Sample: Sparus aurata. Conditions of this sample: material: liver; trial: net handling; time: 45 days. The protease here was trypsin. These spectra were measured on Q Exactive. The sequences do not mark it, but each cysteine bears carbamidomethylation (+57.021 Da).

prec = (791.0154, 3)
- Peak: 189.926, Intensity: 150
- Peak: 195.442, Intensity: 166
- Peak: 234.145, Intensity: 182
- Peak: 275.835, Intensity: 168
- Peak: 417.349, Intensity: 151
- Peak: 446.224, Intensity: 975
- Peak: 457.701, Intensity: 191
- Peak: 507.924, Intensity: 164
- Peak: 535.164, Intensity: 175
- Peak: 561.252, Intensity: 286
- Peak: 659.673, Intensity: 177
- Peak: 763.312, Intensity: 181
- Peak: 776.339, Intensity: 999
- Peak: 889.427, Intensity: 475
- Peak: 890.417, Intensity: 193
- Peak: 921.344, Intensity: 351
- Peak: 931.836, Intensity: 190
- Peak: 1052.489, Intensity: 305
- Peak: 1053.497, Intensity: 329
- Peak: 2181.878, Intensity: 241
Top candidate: MCDQISDAVLDAYLSQDPDSK, good
Modifications: only the fixed ones
Calculated mass: 2370.0355 Da
Precursor mass error: -4.7 ppm
Intensity explained: 67%
Cleavages seen: 8 of 20
Protein: S-adenosylmethionine synthase (mat2al, A0A671WRS4)
Neutral mass: 2370.024 Da
Order not fixed by the main ion series: M1-Q4, I5-A8, V9-A12, S15-Q16, P18-D19, S20-K21
Ion assignments:
- Peak: 189.926, Intensity: 150 = none
- Peak: 195.442, Intensity: 166 = none
- Peak: 234.145, Intensity: 182 = y2+
- Peak: 275.835, Intensity: 168 = none
- Peak: 417.349, Intensity: 151 = none
- Peak: 446.224, Intensity: 975 = y4+
- Peak: 457.701, Intensity: 191 = none
- Peak: 507.924, Intensity: 164 = none
- Peak: 535.164, Intensity: 175 = b4+
- Peak: 561.252, Intensity: 286 = y5+
- Peak: 659.673, Intensity: 177 = none
- Peak: 763.312, Intensity: 181 = none
- Peak: 776.339, Intensity: 999 = y7+
- Peak: 889.427, Intensity: 475 = y8+
- Peak: 890.417, Intensity: 193 = none
- Peak: 921.344, Intensity: 351 = b8+
- Peak: 931.836, Intensity: 190 = none
- Peak: 1052.489, Intensity: 305 = y9+
- Peak: 1053.497, Intensity: 329 = y9+ 13C
- Peak: 2181.878, Intensity: 241 = none